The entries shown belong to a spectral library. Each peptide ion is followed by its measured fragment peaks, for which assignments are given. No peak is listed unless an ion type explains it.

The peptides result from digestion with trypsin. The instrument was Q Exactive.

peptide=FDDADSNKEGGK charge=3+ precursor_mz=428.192
[120.081,1000] = imm. F
[129.103,109] = y1-H2O
[130.087,36] = y1-NH3
[147.113,29] = y1
[159.077,121] = int DA-CO
[185.056,98] = int DS-H2O
[186.125,13] = y2-H2O
[187.072,53] = int DA
[203.067,75] = int DS
[231.062,113] = int DD
[235.108,51] = a2
[243.146,15] = y3-H2O
[261.156,72] = y3
[263.103,24] = b2
[302.100,28] = int DDA
[372.188,42] = y4-H2O
[390.200,59] = y4
[459.224,13] = int SNKE
[518.297,34] = y5
[632.341,23] = y6
[701.352,17] = y7-H2O
[702.342,25] = y7-NH3
[719.359,167] = y7
[817.378,14] = y8-NH3
[834.397,97] = y8
[905.420,43] = y9
[1020.467,21] = y10
Assignment confidence: 99%

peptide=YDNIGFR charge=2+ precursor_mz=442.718
[112.087,23] = imm. R-NH3
[120.081,69] = imm. F
[136.076,1000] = imm. Y
[158.093,64] = y1-NH3
[175.120,161] = y1
[177.103,59] = int GF-CO
[200.140,55] = int NI-CO
[205.097,33] = int GF
[228.135,36] = int NI
[230.077,62] = int DN
[251.104,114] = a2
[279.098,91] = b2
[305.161,33] = y2-NH3
[322.188,21] = y2
[362.183,68] = y3-NH3
[379.210,204] = y3
[393.144,20] = b3
[400.186,14] = int DNIG
[475.268,22] = y4-NH3
[492.296,102] = y4
[589.310,62] = y5-NH3
[606.337,238] = y5
[704.337,58] = y6-NH3
[721.364,218] = y6
Assignment confidence: 99%

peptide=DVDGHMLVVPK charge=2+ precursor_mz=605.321
[110.072,647] = imm. H
[129.103,469] = y1-H2O
[130.087,181] = y1-NH3
[147.113,356] = y1
[187.108,531] = a2
[226.156,233] = y2-H2O
[244.166,1000] = y2
[310.116,88] = int DGH
[496.218,186] = a5
[524.209,283] = b5
[627.260,100] = a6
[655.250,452] = b6
[768.335,579] = b7
[867.403,303] = b8
Assignment confidence: 99%

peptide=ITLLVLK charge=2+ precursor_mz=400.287
[129.103,503] = y1-H2O
[130.086,355] = y1-NH3
[147.113,711] = y1
[185.165,258] = int LV-CO
[187.145,838] = a2
[197.129,173] = b2-H2O
[199.181,308] = int LL-CO
[213.160,204] = int LV
[215.139,1000] = b2
[227.176,730] = int LL
[242.186,81] = y2-H2O
[260.197,683] = y2
[310.213,129] = b3-H2O
[326.244,362] = int LLV
[328.223,887] = b3
[359.266,395] = y3
[427.292,230] = int TLLV
[472.351,273] = y4
[585.435,350] = y5
[686.481,458] = y6
Assignment confidence: 98%

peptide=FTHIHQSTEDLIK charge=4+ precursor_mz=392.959
[101.070,175] = imm. Q
[102.056,232] = imm. E
[110.072,378] = imm. H
[120.081,1000] = imm. F
[129.103,337] = y1-H2O
[130.087,399] = y1-NH3
[147.113,601] = y1
[221.129,149] = a2
[260.198,261] = y2
[352.197,36] = int THI
[373.282,78] = y3
[386.184,154] = b3
[488.310,97] = y4
[489.258,29] = int THIH
[499.265,49] = b4
[608.330,40] = a5
[636.324,81] = b5
[764.385,66] = b6
[833.405,113] = b7-H2O
Assignment confidence: 99%